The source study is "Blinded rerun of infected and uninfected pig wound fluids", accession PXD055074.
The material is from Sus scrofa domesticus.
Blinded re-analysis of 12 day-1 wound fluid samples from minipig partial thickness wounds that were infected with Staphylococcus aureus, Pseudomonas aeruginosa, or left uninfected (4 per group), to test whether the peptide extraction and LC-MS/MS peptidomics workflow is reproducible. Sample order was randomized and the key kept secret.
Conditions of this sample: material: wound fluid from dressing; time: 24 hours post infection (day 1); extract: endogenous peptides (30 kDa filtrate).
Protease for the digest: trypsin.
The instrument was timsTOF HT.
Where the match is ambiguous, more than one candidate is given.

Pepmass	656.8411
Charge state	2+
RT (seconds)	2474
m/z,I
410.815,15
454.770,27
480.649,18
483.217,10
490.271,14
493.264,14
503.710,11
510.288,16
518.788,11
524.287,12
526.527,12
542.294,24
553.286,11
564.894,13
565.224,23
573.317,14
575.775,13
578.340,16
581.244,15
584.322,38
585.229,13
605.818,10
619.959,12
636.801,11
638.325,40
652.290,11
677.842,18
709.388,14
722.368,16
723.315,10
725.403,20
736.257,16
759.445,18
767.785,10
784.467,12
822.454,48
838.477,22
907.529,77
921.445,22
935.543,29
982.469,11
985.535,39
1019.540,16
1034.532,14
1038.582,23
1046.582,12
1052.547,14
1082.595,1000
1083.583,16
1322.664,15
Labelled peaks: int(PEWKAL) (725.403), y6 (759.445), b8-H2O (921.445), y8 (985.535), b9-H2O (1034.532), b9 (1052.547), y9 (1082.595)
Interpretation: ETPPEWKALLE
Reliability: 35%
Neutral mass: 1311.668 Da